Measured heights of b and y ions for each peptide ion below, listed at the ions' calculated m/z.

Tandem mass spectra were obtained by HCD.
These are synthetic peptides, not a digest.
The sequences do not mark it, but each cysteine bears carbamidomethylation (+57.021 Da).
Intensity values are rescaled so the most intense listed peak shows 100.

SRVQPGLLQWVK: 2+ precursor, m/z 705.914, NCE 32
147.113; 27 "y1"
244.140; 2 "b2"
246.181; 24 "y2"
313.174; 4 "b6++"
343.209; 2 "b3"
369.716; 14 "b7++"
426.259; 18 "b8++"
432.261; 19 "y3"
471.267; 20 "b4"
490.288; 11 "b9++"
560.319; 6 "y4"
583.327; 14 "b10++"
625.342; 6 "b6"
632.862; 5 "b11++"
673.403; 6 "y5"
738.426; 26 "b7"
851.510; 31 "b8"
940.561; 16 "y8"
979.568; 100 "b9"
1165.648; 39 "b10"
1264.716; 24 "b11"

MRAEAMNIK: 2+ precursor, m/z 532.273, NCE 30
147.113; 38 "y1"
260.197; 15 "y2"
288.149; 3 "b2"
345.657; 1 "b6++"
374.240; 5 "y3"
402.678; 9 "b7++"
459.220; 2 "b8++"
488.229; 5 "b4"
505.280; 1 "y4"
559.266; 16 "b5"
576.317; 3 "y5"
690.306; 33 "b6"
804.349; 100 "b7"
917.433; 29 "b8"

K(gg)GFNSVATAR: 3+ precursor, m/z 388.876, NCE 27
175.119; 7 "y1"
209.624; 1 "y4++"
246.156; 5 "y2"
300.167; 2 "b2"
324.659; 3 "b5++"
347.204; 18 "y3"
418.241; 100 "y4"
447.235; 6 "b3"
517.309; 7 "y5"
561.278; 8 "b4"
604.341; 3 "y6"
648.310; 30 "b5"
747.378; 2 "b6"

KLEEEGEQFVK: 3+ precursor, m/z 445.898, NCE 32
147.113; 100 "y1"
197.128; 7 "y3++"
242.186; 33 "b2"
246.181; 47 "y2"
261.158; 3 "y4++"
371.229; 26 "b3"
393.250; 51 "y3"
500.271; 52 "b4"
521.308; 47 "y4"
604.296; 3 "y10++"
629.314; 18 "b5"
686.336; 19 "b6"
707.372; 53 "y6"
815.378; 10 "b7"
943.437; 11 "b8"
1090.505; 4 "b9"

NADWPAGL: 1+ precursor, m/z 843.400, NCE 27
186.087; 21 "b2"
189.123; 1 "y2"
260.160; 3 "y3"
301.114; 21 "b3"
357.213; 100 "y4"
487.194; 14 "b4"
543.293; 13 "y5"
584.246; 6 "b5"
655.283; 2 "b6"
712.305; 2 "b7"

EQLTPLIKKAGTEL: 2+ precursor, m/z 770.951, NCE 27
258.108; 54 "b2"
261.145; 2 "y2"
362.192; 1 "y3"
371.193; 35 "b3"
472.240; 23 "b4"
490.251; 2 "y5"
526.329; 1 "b9++"
535.334; 40 "y10++"
569.293; 1 "b5"
585.858; 23 "y11++"
618.346; 17 "y6"
640.882; 2 "b12++"
642.400; 13 "y12++"
682.377; 3 "b6"
705.404; 10 "b13++"
706.430; 6 "y13++"
746.441; 22 "y7"
795.461; 3 "b7"
859.525; 10 "y8"
972.609; 4 "y9"
1051.651; 10 "b9"
1069.662; 100 "y10"
1122.688; 2 "b10"
1170.709; 20 "y11"
1179.710; 1 "b11"
1283.793; 11 "y12"